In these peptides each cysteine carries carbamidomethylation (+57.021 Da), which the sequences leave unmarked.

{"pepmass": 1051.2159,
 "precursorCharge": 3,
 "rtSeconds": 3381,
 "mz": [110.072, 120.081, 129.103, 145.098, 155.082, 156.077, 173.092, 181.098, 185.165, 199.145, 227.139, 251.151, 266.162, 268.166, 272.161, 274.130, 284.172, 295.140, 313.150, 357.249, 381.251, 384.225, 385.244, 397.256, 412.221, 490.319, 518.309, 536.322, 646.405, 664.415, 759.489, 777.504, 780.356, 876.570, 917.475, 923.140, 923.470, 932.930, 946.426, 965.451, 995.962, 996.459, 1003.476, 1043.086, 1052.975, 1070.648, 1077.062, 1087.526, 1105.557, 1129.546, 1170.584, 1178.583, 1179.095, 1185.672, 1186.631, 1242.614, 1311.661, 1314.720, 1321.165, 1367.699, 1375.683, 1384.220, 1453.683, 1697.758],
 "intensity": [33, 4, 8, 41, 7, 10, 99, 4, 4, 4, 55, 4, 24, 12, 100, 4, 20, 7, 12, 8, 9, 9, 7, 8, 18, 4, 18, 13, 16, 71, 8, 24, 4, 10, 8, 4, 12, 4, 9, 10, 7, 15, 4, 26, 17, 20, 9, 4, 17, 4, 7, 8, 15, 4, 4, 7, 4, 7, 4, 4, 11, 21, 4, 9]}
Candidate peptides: {"TAVIPTNVFGPHDNFNIEDGHVLPGLIHK": 0.90}
Modified residues: none | Theoretical neutral mass: 3150.6251 Da | Precursor error: +0.3 ppm | Organism: Homo sapiens | Residues whose order the peaks leave open: T1-A2, P5-I17, G20-H21, P24-L26, H28-K29
What each peak is: b3 at 272.161, b2 at 173.092, y6 at 664.415, a2 at 145.098, immonium H at 110.072, y7 at 777.504, y2-H2O at 266.162, y2 at 284.172, y10 at 1070.648, internal PTNV at 412.221, internal PGLIH at 518.309, internal PTN at 313.150, internal LPG at 268.166, y25-NH3++ at 1375.683, y8 at 876.570, internal AVIP at 381.251, y3 at 397.256, y1-H2O at 129.103, a4 at 357.249, b4 at 385.244, y12 at 1314.720, internal PTN-H2O at 295.140, b2-H2O at 155.082, immonium F at 120.081, b21-H2O++ at 1129.546, internal IH at 251.151, y11 at 1185.672

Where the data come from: The biological source of the sample is Homo sapiens. Method used for fragmentation: HCD.